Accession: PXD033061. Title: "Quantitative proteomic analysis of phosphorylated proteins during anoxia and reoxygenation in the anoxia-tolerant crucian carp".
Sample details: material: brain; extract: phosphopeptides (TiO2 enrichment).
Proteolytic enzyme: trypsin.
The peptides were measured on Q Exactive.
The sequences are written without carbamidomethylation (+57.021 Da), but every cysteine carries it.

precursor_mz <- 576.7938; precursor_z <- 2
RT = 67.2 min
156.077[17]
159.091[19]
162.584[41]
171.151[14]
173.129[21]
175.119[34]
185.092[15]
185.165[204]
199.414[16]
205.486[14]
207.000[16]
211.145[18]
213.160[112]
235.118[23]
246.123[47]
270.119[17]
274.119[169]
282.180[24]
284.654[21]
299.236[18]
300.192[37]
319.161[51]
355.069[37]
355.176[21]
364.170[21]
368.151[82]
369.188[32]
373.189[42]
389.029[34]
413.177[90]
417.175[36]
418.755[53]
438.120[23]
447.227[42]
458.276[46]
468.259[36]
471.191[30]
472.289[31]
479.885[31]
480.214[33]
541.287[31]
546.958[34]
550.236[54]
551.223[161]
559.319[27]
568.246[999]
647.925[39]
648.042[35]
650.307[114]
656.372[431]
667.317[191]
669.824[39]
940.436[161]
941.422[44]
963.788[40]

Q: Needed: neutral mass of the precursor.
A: Taking the proton mass 1.00728 off the m/z and then multiplying by 2 gives 1151.573 Da.

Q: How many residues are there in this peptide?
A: The peptide is 10 residues long.

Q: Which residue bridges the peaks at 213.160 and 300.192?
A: The gap is 87.032, which matches serine (S), residue mass 87.032.

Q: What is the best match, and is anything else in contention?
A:
* VLSWVPSNNH, 99%

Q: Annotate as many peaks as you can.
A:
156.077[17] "y1"
159.091[19] "immonium W"
162.584[41] "?"
171.151[14] "?"
173.129[21] "?"
175.119[34] "?"
185.092[15] "PS internal"
185.165[204] "a2"
199.414[16] "?"
205.486[14] "?"
207.000[16] "?"
211.145[18] "?"
213.160[112] "b2"
235.118[23] "?"
246.123[47] "SW-CO internal"
270.119[17] "y2"
274.119[169] "SW internal"
282.180[24] "b3-H2O"
284.654[21] "?"
299.236[18] "?"
300.192[37] "b3"
319.161[51] "?"
355.069[37] "?"
355.176[21] "SWV-H2O internal"
364.170[21] "?"
368.151[82] "?"
369.188[32] "?"
373.189[42] "SWV internal"
389.029[34] "?"
413.177[90] "PSNN internal"
417.175[36] "?"
418.755[53] "?"
438.120[23] "?"
447.227[42] "?"
458.276[46] "?"
468.259[36] "b4-H2O"
471.191[30] "y4"
472.289[31] "?"
479.885[31] "?"
480.214[33] "?"
541.287[31] "?"
546.958[34] "?"
550.236[54] "y5-H2O"
551.223[161] "y5-NH3"
559.319[27] "?"
568.246[999] "y5"
647.925[39] "?"
648.042[35] "?"
650.307[114] "?"
656.372[431] "?"
667.317[191] "y6"
669.824[39] "?"
940.436[161] "y8"
941.422[44] "?"
963.788[40] "?"

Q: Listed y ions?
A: y1, y2, y4, y5, y6 and y8.

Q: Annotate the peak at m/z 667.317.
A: The signal at m/z 667.317 is annotated y6: the last 6 residues (VPSNNH), charge 1+.

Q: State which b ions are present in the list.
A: b2 and b3.